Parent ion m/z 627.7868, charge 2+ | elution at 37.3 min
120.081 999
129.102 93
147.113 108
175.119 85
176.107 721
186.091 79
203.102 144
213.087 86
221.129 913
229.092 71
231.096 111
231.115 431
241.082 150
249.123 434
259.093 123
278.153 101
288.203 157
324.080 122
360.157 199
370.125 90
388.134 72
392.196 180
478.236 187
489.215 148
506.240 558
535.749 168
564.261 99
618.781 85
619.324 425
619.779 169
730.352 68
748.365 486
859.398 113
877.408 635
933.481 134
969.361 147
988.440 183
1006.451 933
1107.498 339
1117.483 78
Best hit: FTEEEINNMK (prob. 99%)
Modifications: none
Molecular formula: C53H83N13O20S
Calculated mass: 1253.5598 Da
Error: -0.6 ppm
Share of listed intensity explained: 79%
Cleavages seen: 9 of 9
From protein: Ras GTPase-activating-like protein IQGAP1 (IQGAP1, P46940)
Location: 177-186
Peak identities:
mz,ion
120.081,F immonium
129.102,y1-H2O+
147.113,y1+
203.102,internal TE-CO
213.087,internal TE-H2O
221.129,a2+
229.092,internal NN
231.096,internal TE
231.115,b2-H2O+
241.082,internal EE-H2O
249.123,b2+
259.093,internal EE
278.153,y2+
360.157,b3-H2O+
370.125,internal EEE-H2O
388.134,internal EEE
392.196,y3+
489.215,y4-NH3+
506.240,y4+
618.781,prec-H2O++
619.324,y5+
730.352,y6-H2O+
748.365,y6+
859.398,y7-H2O+
877.408,y7+
988.440,y8-H2O+
1006.451,y8+
1107.498,y9+

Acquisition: In terms of species, the sample is from Homo sapiens. Fragment ions were generated by HCD.